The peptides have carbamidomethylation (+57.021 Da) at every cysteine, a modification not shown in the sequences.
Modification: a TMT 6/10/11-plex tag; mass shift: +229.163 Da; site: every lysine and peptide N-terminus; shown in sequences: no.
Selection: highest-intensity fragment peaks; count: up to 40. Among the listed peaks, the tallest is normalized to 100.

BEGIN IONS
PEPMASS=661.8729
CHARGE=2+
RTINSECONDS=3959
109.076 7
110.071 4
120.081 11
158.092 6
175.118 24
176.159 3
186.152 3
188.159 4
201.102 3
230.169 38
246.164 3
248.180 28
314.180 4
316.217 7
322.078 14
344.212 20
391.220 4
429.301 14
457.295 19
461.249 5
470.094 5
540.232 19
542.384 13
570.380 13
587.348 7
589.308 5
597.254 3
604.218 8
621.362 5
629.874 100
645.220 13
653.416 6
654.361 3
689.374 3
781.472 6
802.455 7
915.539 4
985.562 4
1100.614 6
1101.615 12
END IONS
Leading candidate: NIIM(+15.99)QFGVR (secure, 98%)
Elemental formula: C56[13C]4H100N15[15N]O15S
Theoretical neutral mass: 1321.7379 Da
Mass error: -5.1 ppm
Cleavages seen: 4 of 8
Protein: CCR4-NOT transcription complex subunit 1 (Cnot1, Q6ZQ08)
Residues: 275-283
Residues the ladder does not order: M4-V8
Fragment assignments:
* 175.118 = y1
* 344.212 = b1
* 457.295 = b2
* 570.380 = b3
* 158.092 = y1-NH3
* 314.180 = y3-NH3
* 461.249 = y4-NH3
* 589.308 = y5-NH3
* 689.374 = y6-CH4SO
* 802.455 = y7-CH4SO
* 915.539 = y8-CH4SO
* 653.416 = b4-CH4SO
* 781.472 = b5-CH4SO
* 985.562 = b7-CH4SO
* 316.217 = a1
* 429.301 = a2
* 542.384 = a3
* 629.874 = prec-CH4SO++
* 120.081 = imm(F)
* 230.169 = whole tag

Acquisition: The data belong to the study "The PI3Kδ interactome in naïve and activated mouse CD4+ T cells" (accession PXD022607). The sample was prepared from Mus musculus. Conditions of this sample: material: CD4+ T cell blasts; extract: streptavidin affinity purification; mixed: p110δ-AviTag vs control pull-down, unstimulated vs TCR-stimulated. Digestion protease: trypsin. Measured on Q Exactive Plus (HCD).